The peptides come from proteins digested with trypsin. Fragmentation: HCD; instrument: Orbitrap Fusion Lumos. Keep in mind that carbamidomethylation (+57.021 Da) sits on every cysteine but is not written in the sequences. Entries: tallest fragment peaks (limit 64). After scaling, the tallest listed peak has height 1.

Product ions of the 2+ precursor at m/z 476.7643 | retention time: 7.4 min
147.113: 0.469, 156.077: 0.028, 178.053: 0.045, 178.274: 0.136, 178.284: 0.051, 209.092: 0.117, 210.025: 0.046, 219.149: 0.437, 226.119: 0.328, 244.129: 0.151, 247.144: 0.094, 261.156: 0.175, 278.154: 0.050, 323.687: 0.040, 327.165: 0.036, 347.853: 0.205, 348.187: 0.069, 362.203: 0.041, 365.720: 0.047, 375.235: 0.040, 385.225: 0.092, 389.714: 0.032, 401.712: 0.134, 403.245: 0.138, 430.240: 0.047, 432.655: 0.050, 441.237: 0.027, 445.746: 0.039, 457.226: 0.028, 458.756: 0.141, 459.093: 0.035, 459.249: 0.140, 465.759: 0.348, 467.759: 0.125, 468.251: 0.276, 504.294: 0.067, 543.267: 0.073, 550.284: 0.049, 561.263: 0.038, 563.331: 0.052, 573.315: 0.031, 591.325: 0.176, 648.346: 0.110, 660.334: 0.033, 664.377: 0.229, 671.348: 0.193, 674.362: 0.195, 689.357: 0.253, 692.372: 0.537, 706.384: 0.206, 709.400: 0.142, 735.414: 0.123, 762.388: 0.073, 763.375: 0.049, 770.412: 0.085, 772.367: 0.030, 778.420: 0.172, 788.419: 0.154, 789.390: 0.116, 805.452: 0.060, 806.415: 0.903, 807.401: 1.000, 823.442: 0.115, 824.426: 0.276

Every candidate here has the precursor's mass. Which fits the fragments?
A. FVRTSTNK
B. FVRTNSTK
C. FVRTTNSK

Pick A, FVRTSTNK.

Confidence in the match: 0.99
Annotation: {"y1": 147.113, "y2": 261.156, "y3": 362.203, "y5": 550.284, "y6": 706.384, "y7": 805.452, "b2": 247.144, "b3": 403.245, "b4": 504.294, "b5": 591.325, "b6": 692.372, "b7": 806.415, "y2-NH3": 244.129, "y6-NH3": 689.357, "b5-H2O": 573.315, "b6-H2O": 674.362, "b7-NH3": 789.390, "a2": 219.149, "a5": 563.331, "a6": 664.377, "a7": 778.420, "precursor-H2O^2+": 467.759, "precursor-NH3^2+": 468.251}